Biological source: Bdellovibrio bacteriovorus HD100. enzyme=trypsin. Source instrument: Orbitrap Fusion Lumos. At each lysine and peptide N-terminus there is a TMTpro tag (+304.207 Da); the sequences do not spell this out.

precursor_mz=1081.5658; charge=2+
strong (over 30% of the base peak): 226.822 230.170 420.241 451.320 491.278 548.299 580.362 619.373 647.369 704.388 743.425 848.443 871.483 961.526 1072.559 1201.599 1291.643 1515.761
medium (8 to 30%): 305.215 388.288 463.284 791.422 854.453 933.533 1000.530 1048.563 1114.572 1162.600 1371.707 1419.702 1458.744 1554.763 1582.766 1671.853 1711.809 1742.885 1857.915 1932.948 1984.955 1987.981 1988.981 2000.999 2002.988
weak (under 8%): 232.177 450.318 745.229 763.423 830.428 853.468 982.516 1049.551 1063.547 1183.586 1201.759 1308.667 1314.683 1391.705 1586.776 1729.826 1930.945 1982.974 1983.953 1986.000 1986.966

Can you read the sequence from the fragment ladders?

The 2+ precursor at m/z 1081.5658 corresponds to a neutral mass of 2161.117 Da.

y series, C-terminal end first, starting from the mass of water plus a proton (19.018):
y1 451.320: +432.302 = K(+304.21)
y2 580.362: +129.042 = E
y3 743.425: +163.063 = Y
y4 871.483: +128.058 = Q
y5 1000.530: +129.047 = E
y6 1114.572: +114.042 = N
y7 1201.599: +87.027 = S
y8 1314.683: +113.084 = L/I
y9 1371.707: +57.024 = G
y10 1458.744: +87.037 = S
y11 1515.761: +57.017 = G
y(n) 1671.853: +156.092 = a gap that may be R, or G + V (this step gives no order)
y(n) 1742.885: +71.032 = A
Going from the last y ion to the whole peptide (MH+): 419.24 = D with the terminal +304.21

With a proton (1.007) as the starting point, the b ladder from the N-terminus reads:
b1 420.241: +419.234 = D with the terminal +304.21
b2 491.278: +71.037 = A
b3 548.299: +57.021 = G
b4 647.369: +99.070 = V
b5 704.388: +57.019 = G
b6 791.422: +87.034 = S
b7 848.443: +57.021 = G
b8 961.526: +113.083 = L/I
b9 1048.563: +87.037 = S
b10 1162.600: +114.037 = N
b11 1291.643: +129.043 = E
b12 1419.702: +128.059 = Q
b13 1582.766: +163.064 = Y
b14 1711.809: +129.043 = E
Final b -> MH+ less water: 432.30 = K(+304.21)

The matched sequence, DAGVGSGISNEQYEK, has a theoretical mass of 2161.115 Da. The steps do not tell L from I, so the letters chosen there are not shown by the ladders.

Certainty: 99%
Matched peaks: [(305.215, "intact tag"), (420.241, "b1"), (451.320, "y1"), (463.284, "a2"), (491.278, "b2"), (548.299, "b3"), (580.362, "y2"), (619.373, "a4"), (647.369, "b4"), (704.388, "b5"), (743.425, "y3"), (763.423, "a6"), (791.422, "b6"), (830.428, "b7-H2O"), (848.443, "b7"), (853.468, "y4-H2O"), (854.453, "y4-NH3"), (871.483, "y4"), (933.533, "a8"), (961.526, "b8"), (982.516, "y5-H2O"), (1000.530, "y5"), (1048.563, "b9"), (1072.559, "precursor-H2O 2+"), (1114.572, "y6"), (1162.600, "b10"), (1183.586, "y7-H2O"), (1201.599, "y7"), (1291.643, "b11"), (1314.683, "y8"), (1371.707, "y9"), (1391.705, "a12"), (1419.702, "b12"), (1458.744, "y10"), (1515.761, "y11"), (1554.763, "a13"), (1582.766, "b13"), (1671.853, "y13"), (1711.809, "b14"), (1742.885, "y14")]